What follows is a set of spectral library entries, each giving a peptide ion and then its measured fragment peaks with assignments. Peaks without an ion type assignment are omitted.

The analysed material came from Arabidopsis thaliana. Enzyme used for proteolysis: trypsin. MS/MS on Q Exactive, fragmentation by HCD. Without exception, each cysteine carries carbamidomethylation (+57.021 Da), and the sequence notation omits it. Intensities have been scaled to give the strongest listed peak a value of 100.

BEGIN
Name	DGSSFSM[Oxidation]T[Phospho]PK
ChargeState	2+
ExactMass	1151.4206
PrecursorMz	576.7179
ProductMz      Int.       ion
  120.081     17.08     imm F
  145.061     17.08        a2
  173.056     45.91        b2
  232.093     22.78        a3
  242.077     27.32    b3-H2O
  244.165     19.75        y2
  260.088     29.73        b3
  329.109     23.91    b4-H2O
  403.660     11.82      y6++
  438.172      8.84  y7-H2O++
  476.176      7.67    b5-H2O
  481.688     16.95  y8-H2O++
  561.268     11.24  y5-H3PO4
  567.713     19.66 prec-H2O++
  572.215     14.41        y4
  595.248     11.87  y5-CH4SO
  659.246    100.00        y5
  708.339      8.76  y6-H3PO4
  742.316     10.58  y6-CH4SO
  806.315     69.82        y6
  829.350     12.50  y7-CH4SO
  893.347     59.70        y7
  980.380      9.53        y8
END
Estimated confidence: 95%

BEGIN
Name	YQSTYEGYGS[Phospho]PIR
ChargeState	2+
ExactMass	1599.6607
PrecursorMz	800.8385
ProductMz      Int.       ion
  175.119     17.94        y1
  264.134      7.32        a2
  275.103     26.20    b2-NH3
  292.129     97.41        b2
  293.113      9.58   int. YE
  379.161     15.21        b3
  385.256     33.33        y3
  462.198     13.20    b4-H2O
  511.298     16.82  y5-H3PO4
  609.276     15.36        y5
  674.362      5.60  y6-H3PO4
  731.383     27.73  y7-H3PO4
  772.333      9.08        y6
  791.832     10.36 prec-H2O++
  792.330     12.27 prec-NH3++
  829.360     45.41        y7
  860.428     24.80  y8-H3PO4
  940.390     13.37    y8-H2O
 1023.489     19.27  y9-H3PO4
 1121.465     29.54        y9
 1124.536     15.01 y10-H3PO4
 1211.569     64.79 y11-H3PO4
 1222.513     23.65       y10
 1291.534      7.77   y11-H2O
 1309.546    100.00       y11
END
Estimated confidence: 99%